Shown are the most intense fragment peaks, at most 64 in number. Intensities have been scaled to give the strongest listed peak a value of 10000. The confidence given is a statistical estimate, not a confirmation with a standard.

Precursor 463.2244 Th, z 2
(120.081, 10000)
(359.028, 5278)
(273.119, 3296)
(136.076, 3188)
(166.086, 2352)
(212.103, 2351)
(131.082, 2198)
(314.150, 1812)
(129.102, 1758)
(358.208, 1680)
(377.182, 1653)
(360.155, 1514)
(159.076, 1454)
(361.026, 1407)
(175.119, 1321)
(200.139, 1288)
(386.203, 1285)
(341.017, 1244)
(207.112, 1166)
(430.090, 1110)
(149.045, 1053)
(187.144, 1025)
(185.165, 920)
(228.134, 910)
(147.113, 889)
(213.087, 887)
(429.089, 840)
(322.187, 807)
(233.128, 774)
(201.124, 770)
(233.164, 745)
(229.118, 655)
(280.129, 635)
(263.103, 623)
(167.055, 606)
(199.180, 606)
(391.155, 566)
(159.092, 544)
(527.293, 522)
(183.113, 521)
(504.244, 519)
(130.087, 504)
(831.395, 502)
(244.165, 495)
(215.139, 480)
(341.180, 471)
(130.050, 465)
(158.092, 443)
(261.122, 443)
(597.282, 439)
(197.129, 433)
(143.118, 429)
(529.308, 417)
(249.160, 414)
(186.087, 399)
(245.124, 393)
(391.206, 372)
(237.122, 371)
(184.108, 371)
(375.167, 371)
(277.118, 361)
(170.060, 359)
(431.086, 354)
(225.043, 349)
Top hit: SANIYPNF (99%)
Modifications: none
Calculated mass: 924.4341 Da
Error: +0.1 ppm
Intensity explained: 42%
Backbone bonds with an ion: 6 of 7
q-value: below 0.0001
Organism: Mus musculus
Termini: one end was not made by the enzyme
Residues whose order the peaks leave open: S1-A2
Ion assignments:
120.081	imm F
273.119	b3
136.076	imm Y
166.086	y1
131.082	a2
358.208	a4
377.182	y3
360.155	y3-NH3
159.076	b2
386.203	b4
280.129	y2
263.103	y2-NH3
245.124	a3
375.167	internal-YPN

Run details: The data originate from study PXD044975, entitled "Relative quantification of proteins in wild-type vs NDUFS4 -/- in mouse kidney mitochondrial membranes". Source species: Mus musculus. The sample: material: kidney mitochondrial membranes; genotype: wild type; health: healthy; time: age 4-5 weeks. Enzyme used for proteolysis: trypsin. The measurements used Q Exactive HF as the mass spectrometer and HCD for fragmentation.